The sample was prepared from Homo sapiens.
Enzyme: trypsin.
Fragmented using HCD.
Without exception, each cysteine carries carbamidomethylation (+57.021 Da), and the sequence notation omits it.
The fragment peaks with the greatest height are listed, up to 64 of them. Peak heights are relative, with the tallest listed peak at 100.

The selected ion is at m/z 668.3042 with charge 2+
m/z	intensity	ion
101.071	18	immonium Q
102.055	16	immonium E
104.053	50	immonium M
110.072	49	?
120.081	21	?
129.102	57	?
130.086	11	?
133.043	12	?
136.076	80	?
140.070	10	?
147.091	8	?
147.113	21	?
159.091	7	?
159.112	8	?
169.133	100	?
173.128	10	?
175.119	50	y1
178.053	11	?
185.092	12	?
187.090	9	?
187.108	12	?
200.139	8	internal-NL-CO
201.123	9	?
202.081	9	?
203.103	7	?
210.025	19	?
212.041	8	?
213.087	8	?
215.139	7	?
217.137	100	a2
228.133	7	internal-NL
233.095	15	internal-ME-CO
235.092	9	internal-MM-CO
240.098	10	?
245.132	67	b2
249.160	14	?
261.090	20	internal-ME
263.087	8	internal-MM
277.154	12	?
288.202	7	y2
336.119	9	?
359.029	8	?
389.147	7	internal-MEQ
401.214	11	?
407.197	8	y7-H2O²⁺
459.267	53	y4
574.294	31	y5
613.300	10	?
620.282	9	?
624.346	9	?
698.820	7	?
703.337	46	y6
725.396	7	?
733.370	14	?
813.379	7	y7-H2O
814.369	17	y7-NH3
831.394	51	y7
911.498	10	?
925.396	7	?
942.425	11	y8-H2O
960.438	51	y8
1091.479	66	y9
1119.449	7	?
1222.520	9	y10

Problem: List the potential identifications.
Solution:
* LMMEQEN[Deamidated]GNLR (prob. 0.99)